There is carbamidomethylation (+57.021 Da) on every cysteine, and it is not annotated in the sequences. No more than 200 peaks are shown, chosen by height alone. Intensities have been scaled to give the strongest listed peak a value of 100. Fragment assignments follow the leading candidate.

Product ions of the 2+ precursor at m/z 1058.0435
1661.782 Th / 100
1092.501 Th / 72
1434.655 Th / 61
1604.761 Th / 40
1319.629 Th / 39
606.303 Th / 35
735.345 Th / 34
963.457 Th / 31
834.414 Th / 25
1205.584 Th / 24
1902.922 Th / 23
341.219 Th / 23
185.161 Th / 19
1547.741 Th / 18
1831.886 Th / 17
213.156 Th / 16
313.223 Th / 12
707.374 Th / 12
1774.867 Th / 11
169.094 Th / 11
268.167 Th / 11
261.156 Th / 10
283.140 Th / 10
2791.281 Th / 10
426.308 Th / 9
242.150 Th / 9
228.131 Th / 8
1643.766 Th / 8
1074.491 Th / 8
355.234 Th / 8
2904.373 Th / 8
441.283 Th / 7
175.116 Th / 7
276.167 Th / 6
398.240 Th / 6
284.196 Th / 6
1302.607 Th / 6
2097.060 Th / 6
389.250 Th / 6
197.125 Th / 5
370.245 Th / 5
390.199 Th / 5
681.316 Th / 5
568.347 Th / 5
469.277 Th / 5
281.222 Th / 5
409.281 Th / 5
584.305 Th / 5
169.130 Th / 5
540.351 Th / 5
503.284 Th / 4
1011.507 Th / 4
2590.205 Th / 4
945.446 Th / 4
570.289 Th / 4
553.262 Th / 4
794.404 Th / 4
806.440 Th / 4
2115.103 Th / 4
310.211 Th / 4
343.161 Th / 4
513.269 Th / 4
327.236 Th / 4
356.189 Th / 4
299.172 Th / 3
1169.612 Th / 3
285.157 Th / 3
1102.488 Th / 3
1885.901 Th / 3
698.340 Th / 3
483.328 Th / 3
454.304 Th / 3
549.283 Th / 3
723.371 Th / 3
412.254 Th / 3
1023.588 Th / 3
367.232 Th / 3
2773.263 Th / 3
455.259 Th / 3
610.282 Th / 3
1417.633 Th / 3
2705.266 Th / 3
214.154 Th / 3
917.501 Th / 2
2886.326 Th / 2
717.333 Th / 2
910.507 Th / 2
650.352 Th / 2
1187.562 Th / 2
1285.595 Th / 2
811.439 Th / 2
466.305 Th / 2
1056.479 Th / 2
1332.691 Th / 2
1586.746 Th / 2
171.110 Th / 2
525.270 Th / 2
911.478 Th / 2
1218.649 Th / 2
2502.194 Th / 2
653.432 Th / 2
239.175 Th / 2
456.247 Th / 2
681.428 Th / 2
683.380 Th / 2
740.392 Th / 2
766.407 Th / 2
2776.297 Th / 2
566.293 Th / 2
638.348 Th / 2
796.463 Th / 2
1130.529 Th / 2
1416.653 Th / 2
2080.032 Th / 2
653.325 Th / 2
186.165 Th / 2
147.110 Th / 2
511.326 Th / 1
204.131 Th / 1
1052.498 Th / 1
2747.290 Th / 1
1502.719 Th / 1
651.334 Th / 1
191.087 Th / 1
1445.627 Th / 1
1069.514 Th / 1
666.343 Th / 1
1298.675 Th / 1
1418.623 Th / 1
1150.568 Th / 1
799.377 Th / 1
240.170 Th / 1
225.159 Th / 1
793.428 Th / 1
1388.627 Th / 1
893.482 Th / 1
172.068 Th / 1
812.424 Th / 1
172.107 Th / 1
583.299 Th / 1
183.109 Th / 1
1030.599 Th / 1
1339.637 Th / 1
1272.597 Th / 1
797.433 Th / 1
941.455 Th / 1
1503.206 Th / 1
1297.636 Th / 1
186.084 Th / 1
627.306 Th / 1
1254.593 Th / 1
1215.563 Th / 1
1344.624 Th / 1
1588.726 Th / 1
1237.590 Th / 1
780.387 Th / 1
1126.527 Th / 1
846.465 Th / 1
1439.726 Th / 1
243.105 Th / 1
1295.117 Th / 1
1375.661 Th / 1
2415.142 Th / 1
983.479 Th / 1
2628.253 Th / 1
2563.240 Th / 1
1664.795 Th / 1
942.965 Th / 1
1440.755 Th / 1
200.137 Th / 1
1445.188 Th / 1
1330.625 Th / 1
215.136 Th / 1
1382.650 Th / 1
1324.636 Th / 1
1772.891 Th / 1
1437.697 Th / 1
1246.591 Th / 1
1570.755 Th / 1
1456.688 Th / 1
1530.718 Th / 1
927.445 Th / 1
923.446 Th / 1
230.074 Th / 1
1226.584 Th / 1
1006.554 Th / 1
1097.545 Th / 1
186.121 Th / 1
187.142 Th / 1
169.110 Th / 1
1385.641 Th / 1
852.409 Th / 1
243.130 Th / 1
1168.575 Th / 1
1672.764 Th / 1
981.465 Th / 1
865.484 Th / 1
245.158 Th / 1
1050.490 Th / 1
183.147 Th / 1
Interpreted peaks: 276.167 [y2 +TR] | 389.250 [y3 +I] | 549.283 [y4 +C] | 606.303 [y5 +G] | 735.345 [y6 +E] | 834.414 [y7 +V] | 963.457 [y8 +E] | 1092.501 [y9 +E] | 1205.584 [y10 +I] | 1319.629 [y11 +N] | 1434.655 [y12 +D] | 1547.741 [y13 +L] | 1604.761 [y14 +G] | 1661.782 [y15 +G] | 1774.867 [y16 +L] | 1831.886 [y17 +G] | 1902.922 [y18 +A] | 284.196 [b3 +IVA] | 341.219 [b4 +G] | 454.304 [b5 +L] | 511.326 [b6 +G] | 568.347 [b7 +G] | 681.428 [b8 +L] | 796.463 [b9 +D] | 910.507 [b10 +N] | 1023.588 [b11 +I] | 717.333 [y6-18] | 945.446 [y8-18] | 1074.491 [y9-18] | 1302.607 [y11-17] | 1416.653 [y12-18] | 1417.633 [y12-17] | 1530.718 [y13-17] | 1586.746 [y14-18] | 1643.766 [y15-18] | 1885.901 [y18-17] | 942.965 [y18-18^2+] | 893.482 [b10-17] | 1006.554 [b11-17] | 313.223 [a4] | 426.308 [a5] | 483.328 [a6] | 540.351 [a7] | 653.432 [a8] | 242.150 [int. AGL] | 285.157 [int. GLGG] | 299.172 [int. AGLG] | 343.161 [int. LDN] | 456.247 [int. LDNI]
Hits: {"IVAGLGGLDNIEEVEGCITR": "99%"}
Theoretical neutral mass: 2114.0678 Da
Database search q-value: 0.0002
Neutral mass: 2114.072 Da
Stretches of unproven order: I1-V2, T19-R20

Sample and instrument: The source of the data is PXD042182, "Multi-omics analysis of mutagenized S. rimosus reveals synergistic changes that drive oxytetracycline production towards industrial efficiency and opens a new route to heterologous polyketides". Organism: Streptomyces rimosus subsp. rimosus. Sample conditions: material: cells. The proteins were cleaved with trypsin. Acquired on Q Exactive HF. These are deconvoluted peaks, so an ion of higher charge, the precursor included, can appear at its 1+ m/z.